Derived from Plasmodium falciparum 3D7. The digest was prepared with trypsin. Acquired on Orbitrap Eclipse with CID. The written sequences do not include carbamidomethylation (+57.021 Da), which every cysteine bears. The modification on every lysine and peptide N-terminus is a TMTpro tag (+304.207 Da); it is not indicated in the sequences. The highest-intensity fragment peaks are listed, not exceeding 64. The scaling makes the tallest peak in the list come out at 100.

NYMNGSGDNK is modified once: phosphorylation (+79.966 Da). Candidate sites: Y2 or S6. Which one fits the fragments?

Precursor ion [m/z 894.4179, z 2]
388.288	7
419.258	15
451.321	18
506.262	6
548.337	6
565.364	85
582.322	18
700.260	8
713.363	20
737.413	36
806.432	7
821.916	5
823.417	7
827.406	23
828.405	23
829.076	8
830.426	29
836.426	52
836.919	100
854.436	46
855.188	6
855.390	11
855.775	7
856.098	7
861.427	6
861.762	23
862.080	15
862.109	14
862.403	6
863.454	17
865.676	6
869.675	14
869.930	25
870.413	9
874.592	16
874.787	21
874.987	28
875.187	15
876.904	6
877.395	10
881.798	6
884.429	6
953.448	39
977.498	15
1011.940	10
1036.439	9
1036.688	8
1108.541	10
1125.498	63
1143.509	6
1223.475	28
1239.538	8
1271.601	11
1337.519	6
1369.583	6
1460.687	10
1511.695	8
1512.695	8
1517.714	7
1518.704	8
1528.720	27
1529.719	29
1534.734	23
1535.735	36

NYMNGS[+79.9663]GDNK, with S6 as the site. It is S6, and not Y2, that fits b2 at 582.322, b3 at 713.363 and b4 at 827.406.

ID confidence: 99%
Peaks accounted for: 451.32 (y1), 565.36 (y2), 737.41 (y4), 1369.58 (y9), 419.26 (b1), 582.32 (b2), 713.36 (b3), 827.41 (b4), 884.43 (b5), 1223.48 (b8), 1337.52 (b9), 548.34 (y2-NH3), 806.43 (y5-H3PO4), 863.45 (y6-H3PO4), 977.50 (y7-H3PO4), 1108.54 (y8-H3PO4), 1271.60 (y9-H3PO4), 953.45 (b6-H3PO4), 1125.50 (b8-H3PO4), 1239.54 (b9-H3PO4), 828.41 (b4 isotope)